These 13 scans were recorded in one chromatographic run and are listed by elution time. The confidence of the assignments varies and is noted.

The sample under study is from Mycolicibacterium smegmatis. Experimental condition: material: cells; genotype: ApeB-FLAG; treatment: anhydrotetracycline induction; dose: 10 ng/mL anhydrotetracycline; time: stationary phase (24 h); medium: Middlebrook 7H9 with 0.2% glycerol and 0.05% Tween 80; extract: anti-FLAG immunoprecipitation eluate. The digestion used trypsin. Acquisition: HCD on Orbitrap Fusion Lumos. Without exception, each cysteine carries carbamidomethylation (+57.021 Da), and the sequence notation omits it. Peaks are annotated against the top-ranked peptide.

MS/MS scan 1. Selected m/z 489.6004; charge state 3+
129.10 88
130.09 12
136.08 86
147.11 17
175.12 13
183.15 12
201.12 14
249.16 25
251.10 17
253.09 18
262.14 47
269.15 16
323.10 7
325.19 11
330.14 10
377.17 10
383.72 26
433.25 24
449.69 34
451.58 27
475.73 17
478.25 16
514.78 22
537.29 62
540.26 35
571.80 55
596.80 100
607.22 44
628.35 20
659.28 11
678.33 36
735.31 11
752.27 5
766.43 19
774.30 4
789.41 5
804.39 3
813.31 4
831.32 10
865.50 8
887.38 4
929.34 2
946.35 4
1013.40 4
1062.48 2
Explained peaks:
175.12 y1 +R
537.29 y4 +PQH
269.15 y4++
766.43 y6 +TK
383.72 y6++
865.50 y7 +V
433.25 y7++
514.78 y8++ +Y
571.80 y9++ +N
628.35 y10++ +L
451.58 y11+++ +P
325.19 b3 +NPL
136.08 immonium Y
First choice: NPLNYVTKPQHR
Confidence in the match: 99%

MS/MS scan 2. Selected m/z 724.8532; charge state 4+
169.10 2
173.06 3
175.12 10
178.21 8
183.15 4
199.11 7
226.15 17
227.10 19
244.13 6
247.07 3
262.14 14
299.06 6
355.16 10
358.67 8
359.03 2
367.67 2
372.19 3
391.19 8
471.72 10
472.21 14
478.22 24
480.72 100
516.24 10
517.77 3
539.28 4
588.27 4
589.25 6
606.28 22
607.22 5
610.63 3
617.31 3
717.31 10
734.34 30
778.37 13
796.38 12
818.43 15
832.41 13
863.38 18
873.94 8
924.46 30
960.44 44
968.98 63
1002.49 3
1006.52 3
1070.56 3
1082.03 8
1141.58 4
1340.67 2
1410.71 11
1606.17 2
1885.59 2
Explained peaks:
175.12 y1 +R
391.19 y3 +TD
478.22 y4 +S
606.28 y5 +Q
734.34 y6 +Q
367.67 y6++
863.38 y7 +E
960.44 y8 +P
480.72 y8++
516.24 y9++ +A
1002.49 y18++
173.06 b2 +GD
796.38 b8
1006.52 b10 +PI
539.28 b11++ +A
832.41 b16++
968.98 b19++ +TTA
1082.03 b21++ +PE
588.27 y5-H2O
589.25 y5-NH3
717.31 y6-NH3
358.67 y6-H2O++
471.72 y8-H2O++
472.21 y8-NH3++
778.37 b8-H2O
873.94 b17-H2O++
924.46 b18-H2O++
169.10 internal PA
199.11 internal TP
226.15 internal PK
227.10 internal EP
355.16 internal PEQ
First choice: GDEPKPATPIASERVDTTAPEQQSTDR
Confidence in the match: 99%

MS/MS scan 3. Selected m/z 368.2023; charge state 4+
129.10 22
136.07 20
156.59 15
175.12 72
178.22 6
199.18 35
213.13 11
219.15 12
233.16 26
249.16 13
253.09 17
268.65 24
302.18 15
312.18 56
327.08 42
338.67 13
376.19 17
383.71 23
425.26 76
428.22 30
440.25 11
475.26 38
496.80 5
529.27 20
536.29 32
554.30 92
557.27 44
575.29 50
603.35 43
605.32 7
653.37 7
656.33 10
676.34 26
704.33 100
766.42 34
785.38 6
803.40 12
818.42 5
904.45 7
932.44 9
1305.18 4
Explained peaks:
175.12 y1 +R
312.18 y2 +H
156.59 y2++
425.26 y3 +L
213.13 y3++
554.30 y4 +E
653.37 y5 +V
605.32 y10++
536.29 y4-H2O
268.65 y4-H2O++
233.16 a2
428.22 internal VRGD
First choice: LFVRGDEVELHR
Confidence in the match: 99%

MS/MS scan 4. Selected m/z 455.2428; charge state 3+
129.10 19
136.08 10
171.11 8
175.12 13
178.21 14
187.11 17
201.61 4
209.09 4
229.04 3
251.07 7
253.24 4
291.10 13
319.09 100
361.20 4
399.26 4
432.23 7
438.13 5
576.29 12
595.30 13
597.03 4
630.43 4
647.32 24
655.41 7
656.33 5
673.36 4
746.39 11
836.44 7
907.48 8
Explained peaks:
175.12 y1 +R
361.20 y2 +W
432.23 y3 +A
595.30 y4 +Y
836.44 y6 +QI
907.48 y7 +A
656.33 b6
187.11 a2
136.08 immonium Y
First choice: DVNKAQIYAWR
Confidence in the match: 99%

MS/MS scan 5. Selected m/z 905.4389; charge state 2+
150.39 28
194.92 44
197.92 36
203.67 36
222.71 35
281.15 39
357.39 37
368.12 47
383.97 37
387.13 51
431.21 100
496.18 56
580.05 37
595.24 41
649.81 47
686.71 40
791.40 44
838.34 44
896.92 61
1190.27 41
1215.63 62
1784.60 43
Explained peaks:
1215.63 y12
368.12 b3 +DDH
496.18 b5 +GA
595.24 b6 +V
896.92 parent-NH3++
First choice: DDHGAVAQESLIGGDVAR
Confidence in the match: 60%

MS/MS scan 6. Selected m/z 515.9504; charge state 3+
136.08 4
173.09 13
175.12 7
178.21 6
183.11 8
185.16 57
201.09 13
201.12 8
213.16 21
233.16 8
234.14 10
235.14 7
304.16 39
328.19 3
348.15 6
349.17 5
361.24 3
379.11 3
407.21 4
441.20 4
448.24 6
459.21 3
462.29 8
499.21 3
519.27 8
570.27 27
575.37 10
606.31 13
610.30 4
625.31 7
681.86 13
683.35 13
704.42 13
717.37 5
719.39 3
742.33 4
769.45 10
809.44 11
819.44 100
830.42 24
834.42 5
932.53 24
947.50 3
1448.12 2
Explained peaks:
234.14 y2 +SK
349.17 y3 +D
448.24 y4 +V
519.27 y5 +A
606.31 y6 +S
719.39 y7 +L
834.42 y8 +D
947.50 y9 +I
809.44 b7-H2O
201.12 a2
First choice: EVLEKIDLSAVDSK
Confidence in the match: 90%
Likely co-fragmented peptide: VLDELTLTK [z=2] - b2 213.16, b3 328.19, y3 361.24, y4 462.29, y5 575.37, y6 704.42, y7 819.44, y8 932.53

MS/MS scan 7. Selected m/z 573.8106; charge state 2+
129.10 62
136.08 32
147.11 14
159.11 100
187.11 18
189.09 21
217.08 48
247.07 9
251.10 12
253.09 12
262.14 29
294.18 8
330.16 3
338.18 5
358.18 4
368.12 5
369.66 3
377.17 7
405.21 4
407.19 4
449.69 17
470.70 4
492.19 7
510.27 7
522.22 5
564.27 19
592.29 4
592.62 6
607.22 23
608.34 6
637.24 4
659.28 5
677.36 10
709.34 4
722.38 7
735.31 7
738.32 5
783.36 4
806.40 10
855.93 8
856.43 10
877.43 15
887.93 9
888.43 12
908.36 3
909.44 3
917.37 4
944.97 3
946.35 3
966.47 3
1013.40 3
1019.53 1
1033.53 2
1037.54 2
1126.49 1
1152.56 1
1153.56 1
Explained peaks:
338.18 y2 +YR
564.27 y4 +PE
677.36 y5 +L
806.40 y6 +E
877.43 y7 +A
1033.53 y9 +GV
136.08 immonium Y
First choice: LGVAELPEYR
Confidence in the match: 90%

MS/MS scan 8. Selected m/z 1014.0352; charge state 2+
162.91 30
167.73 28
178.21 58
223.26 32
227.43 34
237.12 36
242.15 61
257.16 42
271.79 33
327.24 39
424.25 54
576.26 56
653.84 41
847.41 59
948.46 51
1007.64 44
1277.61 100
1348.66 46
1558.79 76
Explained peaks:
576.26 y5
847.41 y8 +GTI
948.46 y9 +T
1277.61 y12 +SEL
1348.66 y13 +A
1558.79 y15 +PL
242.15 b3 +LAG
257.16 y2-H2O
First choice: LAGLNPLASELTGTIGEDQK
Confidence in the match: 90%

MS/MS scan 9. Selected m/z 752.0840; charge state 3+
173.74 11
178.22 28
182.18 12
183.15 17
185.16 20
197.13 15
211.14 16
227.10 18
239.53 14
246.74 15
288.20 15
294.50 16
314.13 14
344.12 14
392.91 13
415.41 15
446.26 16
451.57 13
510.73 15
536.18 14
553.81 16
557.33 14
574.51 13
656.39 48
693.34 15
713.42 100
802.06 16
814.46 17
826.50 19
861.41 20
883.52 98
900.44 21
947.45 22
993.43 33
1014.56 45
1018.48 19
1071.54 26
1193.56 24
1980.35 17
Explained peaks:
446.26 y4
656.39 y6 +PI
713.42 y7 +G
826.50 y8 +L
883.52 y9 +G
1014.56 y10 +M
557.33 b6
814.46 b9 +SGL
185.16 a2
183.15 internal PI-CO
211.14 internal PI
227.10 internal PE
314.13 internal SPE
First choice: IVSTGVSGLSPEIMGLGPIEAVK
Confidence in the match: 90%

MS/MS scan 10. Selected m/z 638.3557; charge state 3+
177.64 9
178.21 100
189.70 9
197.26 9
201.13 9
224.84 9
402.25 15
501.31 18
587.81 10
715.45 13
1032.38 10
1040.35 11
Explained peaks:
402.25 y4
501.31 y5 +V
715.45 y7 +TL
First choice: ANLLGLSAPEMTTLVGGLR
Confidence in the match: 60%

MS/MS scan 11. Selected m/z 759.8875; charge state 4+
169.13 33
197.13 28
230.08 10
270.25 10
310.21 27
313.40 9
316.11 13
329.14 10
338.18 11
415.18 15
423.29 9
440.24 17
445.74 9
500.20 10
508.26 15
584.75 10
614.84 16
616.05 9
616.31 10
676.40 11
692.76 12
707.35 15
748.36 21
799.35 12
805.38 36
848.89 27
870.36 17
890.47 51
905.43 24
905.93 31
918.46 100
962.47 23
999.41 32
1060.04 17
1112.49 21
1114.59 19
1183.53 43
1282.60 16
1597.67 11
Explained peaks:
440.24 y3 +HQR
870.36 y7
999.41 y8 +E
500.20 y8++
1112.49 y9 +I
1183.53 y10 +A
1282.60 y11 +V
799.35 y14++ +DEA
848.89 y15++ +V
905.43 y16++ +L
1060.04 y19++ +PVL
748.36 b6
805.38 b7 +G
918.46 b8 +I
508.26 b9++ +P
1114.59 b10 +V
616.31 b5-NH3
890.47 a8
169.13 internal PV-CO
197.13 internal PV
310.21 internal IPV
316.11 internal DEA
415.18 internal IEDG
423.29 internal IPVL
905.93 y16++ isotope
First choice: AYRIEDGIPVLLVDEAVAIEDDAEHQR
Confidence in the match: 99%

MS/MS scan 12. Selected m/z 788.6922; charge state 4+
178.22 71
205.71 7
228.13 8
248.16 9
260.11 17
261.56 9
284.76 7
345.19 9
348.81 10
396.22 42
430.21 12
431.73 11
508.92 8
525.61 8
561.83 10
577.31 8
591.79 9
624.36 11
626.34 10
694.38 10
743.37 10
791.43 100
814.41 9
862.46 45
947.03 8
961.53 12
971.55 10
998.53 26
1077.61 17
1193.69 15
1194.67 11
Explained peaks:
248.16 y2 +TK
694.38 y6
791.43 y7 +P
396.22 y7++
862.46 y8 +A
431.73 y8++
961.53 y9 +V
1077.61 y21++
260.11 b3 +AGM
430.21 b5 +IG
743.37 b8 +LAE
814.41 b9 +A
998.53 b11 +LA
947.03 b20++
228.13 internal IN
First choice: AGMIGLAEALAPVLADKGITINAVAPGFIETK
Confidence in the match: 90%

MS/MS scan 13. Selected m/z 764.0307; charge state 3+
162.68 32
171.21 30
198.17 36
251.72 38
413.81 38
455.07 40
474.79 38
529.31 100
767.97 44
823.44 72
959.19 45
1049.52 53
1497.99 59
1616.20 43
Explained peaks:
529.31 y5
823.44 y7 +FF
1049.52 y9 +PE
First choice: FGGFLDGIDGFDPEFFGISPR
Confidence in the match: 60%